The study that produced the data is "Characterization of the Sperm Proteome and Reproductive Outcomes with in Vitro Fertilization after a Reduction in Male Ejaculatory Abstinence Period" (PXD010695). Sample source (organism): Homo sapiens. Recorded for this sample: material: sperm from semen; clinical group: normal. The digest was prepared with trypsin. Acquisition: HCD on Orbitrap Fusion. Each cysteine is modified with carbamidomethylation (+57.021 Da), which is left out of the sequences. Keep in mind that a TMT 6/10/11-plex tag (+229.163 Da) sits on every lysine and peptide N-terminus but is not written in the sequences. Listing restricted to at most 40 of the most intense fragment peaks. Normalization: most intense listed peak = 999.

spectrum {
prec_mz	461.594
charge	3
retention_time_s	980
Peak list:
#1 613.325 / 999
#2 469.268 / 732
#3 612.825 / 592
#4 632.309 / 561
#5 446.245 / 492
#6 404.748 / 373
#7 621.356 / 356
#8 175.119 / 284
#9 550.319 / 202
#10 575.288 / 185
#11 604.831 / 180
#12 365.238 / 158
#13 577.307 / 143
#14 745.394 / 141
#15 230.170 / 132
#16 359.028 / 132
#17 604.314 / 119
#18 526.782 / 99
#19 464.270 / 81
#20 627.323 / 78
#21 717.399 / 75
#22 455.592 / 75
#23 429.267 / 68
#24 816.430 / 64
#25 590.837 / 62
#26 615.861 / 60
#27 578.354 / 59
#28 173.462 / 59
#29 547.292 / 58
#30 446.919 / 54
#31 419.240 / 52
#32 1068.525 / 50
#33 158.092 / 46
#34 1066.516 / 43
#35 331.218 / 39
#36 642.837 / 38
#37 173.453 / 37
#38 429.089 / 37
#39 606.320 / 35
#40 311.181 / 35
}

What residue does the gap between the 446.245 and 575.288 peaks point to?
Delta = 129.043; match: glutamate (E) (residue mass 129.043).

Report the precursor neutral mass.
Evaluating 3 × (m/z − 1.00728) gives 1381.760 Da.

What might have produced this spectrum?
SEEFQ[+0.9840]KR
Estimated probability: 0.90

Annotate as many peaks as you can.
158.092 y1-NH3, 175.119 y1, 230.170 tag ion, 404.748 y4(2+), 446.245 b2, 455.592 parent-H2O(3+), 469.268 y5(2+), 547.292 a3, 575.288 b3, 604.831 b6(2+)

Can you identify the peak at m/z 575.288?
mz=575.288; ion=b3; description=the first 3 residues (SEE), charge 1+

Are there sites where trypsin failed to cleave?
1 found, after K6.